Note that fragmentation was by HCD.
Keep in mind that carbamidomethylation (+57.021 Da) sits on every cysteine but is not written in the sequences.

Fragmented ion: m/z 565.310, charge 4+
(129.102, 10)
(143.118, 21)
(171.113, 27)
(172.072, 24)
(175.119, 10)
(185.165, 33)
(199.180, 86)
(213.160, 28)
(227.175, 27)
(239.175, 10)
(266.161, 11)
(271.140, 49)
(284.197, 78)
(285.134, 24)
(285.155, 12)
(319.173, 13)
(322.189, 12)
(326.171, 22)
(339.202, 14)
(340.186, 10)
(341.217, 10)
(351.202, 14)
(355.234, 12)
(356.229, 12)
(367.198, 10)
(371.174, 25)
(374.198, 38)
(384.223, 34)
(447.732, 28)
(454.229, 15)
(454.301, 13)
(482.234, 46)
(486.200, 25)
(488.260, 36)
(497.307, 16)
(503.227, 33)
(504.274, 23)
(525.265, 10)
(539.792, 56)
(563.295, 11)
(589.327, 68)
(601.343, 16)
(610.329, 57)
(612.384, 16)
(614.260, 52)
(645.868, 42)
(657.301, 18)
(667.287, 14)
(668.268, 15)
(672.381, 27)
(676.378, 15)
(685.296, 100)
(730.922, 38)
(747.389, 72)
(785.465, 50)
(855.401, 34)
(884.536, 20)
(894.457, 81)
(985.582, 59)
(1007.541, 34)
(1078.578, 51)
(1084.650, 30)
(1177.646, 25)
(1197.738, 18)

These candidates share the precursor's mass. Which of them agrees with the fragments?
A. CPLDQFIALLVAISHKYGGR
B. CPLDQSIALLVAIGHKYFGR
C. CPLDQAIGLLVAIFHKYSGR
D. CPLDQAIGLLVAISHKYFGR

Which one? C, CPLDQAIGLLVAIFHKYSGR.

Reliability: confident, 99%
Ion assignments: int IG-CO (143.118), int IG (171.113), y1 (175.119), int LV-CO (185.165), int LL-CO (199.180), int LV (213.160), int LL (227.175), int HK (266.161), int IGL (284.197), int FH (285.134), y3 (319.173), int PLD (326.171), int AIGL (355.234), b3 (371.174), y6 2+ (374.198), y7 2+ (447.732), int PLDQ (454.229), y4 (482.234), b4 (486.200), y8 2+ (504.274), int PLDQA (525.265), y9 2+ (539.792), y10 2+ (589.327), y5 (610.329), b5 (614.260), y11 2+ (645.868), a6 (657.301), b6-H2O (667.287), b6-NH3 (668.268), b6 (685.296), y13 2+ (730.922), y6 (747.389), b8 (855.401), y7 (894.457), y8 (1007.541), y9 (1078.578), y10 (1177.646)